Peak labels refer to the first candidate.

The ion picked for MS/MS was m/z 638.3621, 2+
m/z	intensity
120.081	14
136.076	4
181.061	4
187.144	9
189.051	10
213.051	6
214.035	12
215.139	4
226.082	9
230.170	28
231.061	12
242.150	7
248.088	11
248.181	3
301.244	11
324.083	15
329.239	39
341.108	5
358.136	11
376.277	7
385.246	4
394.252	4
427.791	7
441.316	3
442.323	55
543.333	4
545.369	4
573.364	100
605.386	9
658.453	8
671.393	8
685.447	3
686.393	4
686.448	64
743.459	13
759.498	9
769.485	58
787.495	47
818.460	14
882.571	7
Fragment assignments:
| m/z | ion |
|---|---|
| 248.088 | y2 +ND |
| 329.239 | b1 +[TMT6plex]-V |
| 442.323 | b2 +L |
| 573.364 | b3 +M |
| 686.448 | b4 +L |
| 787.495 | b5 +T |
| 231.061 | y2-NH3 |
| 358.136 | y3-H2O |
| 769.485 | b5-H2O |
| 882.571 | b6-H2O |
| 301.244 | a1 |
| 545.369 | a3 |
| 658.453 | a4 |
| 759.498 | a5 |
| 187.144 | internal LT-CO |
| 215.139 | internal LT |
| 242.150 | internal LQ |
| 230.170 | tag ion |
Candidates:
#1 [TMT6plex]-VLMLTLQND (secure, 99%)
Calculated monoisotopic mass: 1274.7107 Da
Mass error: -0.8 ppm
Intensity explained: 75%
Observed mass: 1274.710 Da

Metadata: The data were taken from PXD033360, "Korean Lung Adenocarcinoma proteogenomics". This one is from Homo sapiens. Experimental condition: material: lung tissue; clinical group: never-smoker lung adenocarcinoma without EGFR or ALK alteration; extract: tryptic peptides, high-pH reversed-phase fraction, global proteome; fraction: 22. Digestion: trypsin. Measured on Q Exactive (HCD).